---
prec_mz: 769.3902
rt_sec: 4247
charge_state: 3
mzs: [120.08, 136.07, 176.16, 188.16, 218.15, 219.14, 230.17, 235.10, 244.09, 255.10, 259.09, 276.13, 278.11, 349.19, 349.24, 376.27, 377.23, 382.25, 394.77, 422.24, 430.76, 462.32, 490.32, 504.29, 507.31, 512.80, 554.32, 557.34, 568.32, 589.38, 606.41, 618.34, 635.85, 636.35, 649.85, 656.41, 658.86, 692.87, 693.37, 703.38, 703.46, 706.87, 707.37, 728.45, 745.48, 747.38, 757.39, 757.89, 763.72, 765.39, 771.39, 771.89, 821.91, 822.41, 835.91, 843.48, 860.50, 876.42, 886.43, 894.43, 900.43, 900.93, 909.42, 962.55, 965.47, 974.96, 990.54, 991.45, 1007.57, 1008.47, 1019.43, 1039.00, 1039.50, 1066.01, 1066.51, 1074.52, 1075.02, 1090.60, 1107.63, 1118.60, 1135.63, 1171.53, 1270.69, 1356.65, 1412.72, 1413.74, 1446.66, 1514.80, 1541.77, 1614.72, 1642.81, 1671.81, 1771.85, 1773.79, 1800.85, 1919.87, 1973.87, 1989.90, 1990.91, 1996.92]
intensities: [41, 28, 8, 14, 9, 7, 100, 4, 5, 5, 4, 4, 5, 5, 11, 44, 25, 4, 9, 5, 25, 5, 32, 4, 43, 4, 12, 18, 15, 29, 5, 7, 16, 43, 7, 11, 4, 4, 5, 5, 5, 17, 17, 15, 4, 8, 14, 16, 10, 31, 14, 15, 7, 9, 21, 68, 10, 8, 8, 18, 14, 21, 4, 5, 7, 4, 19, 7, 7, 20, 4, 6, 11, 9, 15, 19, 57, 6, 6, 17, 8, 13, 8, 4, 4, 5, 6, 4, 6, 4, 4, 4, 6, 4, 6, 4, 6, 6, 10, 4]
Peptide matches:
1. (tmt)-FIVRDFQYNEEEMK(tmt) (99%)
Error: -14.3 ppm; Matched intensity: 68%; Cleavages seen: 13 of 13; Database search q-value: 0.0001; Protein: V-type proton ATPase subunit C 1 (Atp6v1c1, Q9Z1G3)
Annotation: 120.08 [F immonium]; 136.07 [Y immonium]; 230.17 [cleaved tag]; 244.09 [int. NE]; 259.09 [int. EE]; 276.13 [int. FQ]; 278.11 [int. YN]; 349.24 [a(1)]; 376.27 [y(1)]; 377.23 [b(1)]; 422.24 [b(5)-NH3++]; 430.76 [b(5)++]; 462.32 [a(2)]; 490.32 [b(2)]; 504.29 [b(6)++]; 507.31 [y(2)]; 568.32 [b(7)++]; 589.38 [b(3)]; 618.34 [y(3)-H2O]; 636.35 [y(3)]; 649.85 [b(8)++]; 706.87 [b(9)++]; 707.37 [b(9)++ isotope]; 728.45 [b(4)-NH3]; 745.48 [b(4)]; 747.38 [y(4)-H2O]; 763.72 [parent-NH3+++]; 765.39 [y(4)]; 771.39 [b(10)++]; 771.89 [b(10)++ isotope]; 835.91 [b(11)++]; 843.48 [b(5)-NH3]; 860.50 [b(5)]; 876.42 [y(5)-H2O]; 894.43 [y(5)]; 900.43 [b(12)++]; 900.93 [b(12)++ isotope]; 965.47 [y(13)++]; 990.54 [b(6)-NH3]; 991.45 [y(6)-NH3]; 1007.57 [b(6)]; 1008.47 [y(6)]; 1107.63 [a(7)]; 1118.60 [b(7)-NH3]; 1135.63 [b(7)]; 1171.53 [y(7)]; 1412.72 [b(9)]; 1413.74 [b(9) isotope]; 1446.66 [y(9)]; 1541.77 [b(10)]

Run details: Derived from Mus musculus. Experimental condition: run type: fraction series; material: striatum; mixed conditions: vehicle + L-dopa and sitagliptin + L-dopa; fraction: fraction 01. Digestion protease: trypsin. Setup: Orbitrap Exploris 240, HCD.